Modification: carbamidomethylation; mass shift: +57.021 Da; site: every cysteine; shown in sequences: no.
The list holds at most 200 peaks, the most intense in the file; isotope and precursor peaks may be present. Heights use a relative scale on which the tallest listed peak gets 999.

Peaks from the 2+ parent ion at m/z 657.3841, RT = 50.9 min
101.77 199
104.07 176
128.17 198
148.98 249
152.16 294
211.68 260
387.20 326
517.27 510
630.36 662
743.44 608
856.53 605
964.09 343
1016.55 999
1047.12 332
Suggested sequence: AILCLLLGGVER
Estimated confidence: 0.90
PTMs: only the fixed ones; Theoretical neutral mass: 1312.7537 Da; Mass error: -0.0 ppm; Cleavages seen: 5 of 11; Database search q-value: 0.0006; Protein: DNA replication licensing factor MCM3 (MCM3, P25205); Protein positions: 316-327; Observed mass: 1312.754 Da
Annotated peaks:
y(9)	1016.55
y(6)	630.36
y(7)	743.44
y(8)	856.53
y(5)	517.27
ILC internal	387.20

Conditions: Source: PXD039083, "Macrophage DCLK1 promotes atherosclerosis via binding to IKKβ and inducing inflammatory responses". This one is from Homo sapiens. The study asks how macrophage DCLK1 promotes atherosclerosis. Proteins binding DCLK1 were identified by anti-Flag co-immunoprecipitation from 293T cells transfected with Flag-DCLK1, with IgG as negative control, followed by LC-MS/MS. Lysates of 293T cells transfected with Flag-DCLK1 were immunoprecipitated with anti-Flag antibody or control IgG on Protein A+G agarose; LC-MS/MS on Q Exactive Plus. Sample conditions: strain: HEK293T; material: cell lysate immunoprecipitate; genotype: Flag-DCLK1 overexpression; extract: co-immunoprecipitation. The proteins had been digested by trypsin. Peptides were fragmented with HCD and the spectra were recorded on Q Exactive Plus.